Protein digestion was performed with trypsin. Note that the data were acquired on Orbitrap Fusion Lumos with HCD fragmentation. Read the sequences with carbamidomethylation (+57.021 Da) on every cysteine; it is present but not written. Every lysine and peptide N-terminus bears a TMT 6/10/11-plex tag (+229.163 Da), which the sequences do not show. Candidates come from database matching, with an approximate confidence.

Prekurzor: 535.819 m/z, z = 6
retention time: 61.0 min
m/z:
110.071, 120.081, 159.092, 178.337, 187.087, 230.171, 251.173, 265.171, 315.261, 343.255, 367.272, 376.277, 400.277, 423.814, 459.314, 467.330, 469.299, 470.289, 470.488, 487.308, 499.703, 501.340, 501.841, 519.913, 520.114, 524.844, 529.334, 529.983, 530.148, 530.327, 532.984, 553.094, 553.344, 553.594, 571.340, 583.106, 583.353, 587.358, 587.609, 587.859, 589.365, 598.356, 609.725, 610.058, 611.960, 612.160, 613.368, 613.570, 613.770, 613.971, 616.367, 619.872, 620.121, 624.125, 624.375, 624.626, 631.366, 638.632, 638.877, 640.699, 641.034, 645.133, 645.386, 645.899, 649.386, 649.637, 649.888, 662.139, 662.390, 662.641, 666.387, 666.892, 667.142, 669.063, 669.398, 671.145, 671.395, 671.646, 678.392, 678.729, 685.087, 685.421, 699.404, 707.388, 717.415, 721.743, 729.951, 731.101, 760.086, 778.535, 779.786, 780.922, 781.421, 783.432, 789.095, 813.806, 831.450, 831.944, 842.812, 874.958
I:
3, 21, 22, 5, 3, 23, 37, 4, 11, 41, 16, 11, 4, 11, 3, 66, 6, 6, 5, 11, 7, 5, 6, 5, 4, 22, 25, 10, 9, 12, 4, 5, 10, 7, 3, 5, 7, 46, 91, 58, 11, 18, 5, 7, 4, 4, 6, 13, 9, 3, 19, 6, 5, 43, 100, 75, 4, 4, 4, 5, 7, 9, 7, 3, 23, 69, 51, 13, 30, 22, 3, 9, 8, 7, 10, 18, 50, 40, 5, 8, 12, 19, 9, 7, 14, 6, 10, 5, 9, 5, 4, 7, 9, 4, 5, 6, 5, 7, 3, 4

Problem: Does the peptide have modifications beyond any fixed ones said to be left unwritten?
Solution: Yes. To report: deamidation on N17.

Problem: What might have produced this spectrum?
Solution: LWSTFHRPELVRPALEN[Deamidated]SLKK - very strong

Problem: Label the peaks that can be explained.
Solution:
| m/z | ion |
|---|---|
| 376.28 | y1 +K |
| 367.27 | y2^2+ +K |
| 423.81 | y3^2+ +L |
| 467.33 | y4^2+ +S |
| 524.84 | y5^2+ +N[Deamidated] |
| 589.37 | y6^2+ +E |
| 729.95 | y9^2+ +PAL |
| 609.73 | y12^3+ +LVR |
| 685.09 | y14^3+ +PE |
| 343.26 | b1 +L |
| 529.33 | b2 +W |
| 616.37 | b3 +S |
| 717.42 | b4 +T |
| 640.70 | b14^3+ |
| 678.39 | b15^3+ +L |
| 598.36 | b3-H2O |
| 699.40 | b4-H2O |
| 315.26 | a1 |
| 501.34 | a2 |
| 532.98 | precursor-NH3^6+ |
| 110.07 | immonium H |
| 120.08 | immonium F |
| 159.09 | immonium W |
| 230.17 | tag ion |
| 610.06 | y12^3+ 13C |
| 641.03 | b14^3+ 13C |
| 678.73 | b15^3+ 13C |
| 685.42 | y14^3+ 13C |

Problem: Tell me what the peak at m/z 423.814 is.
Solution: Ion y3^2+ is the peak at m/z 423.814: the last 3 residues (LKK), charge 2+.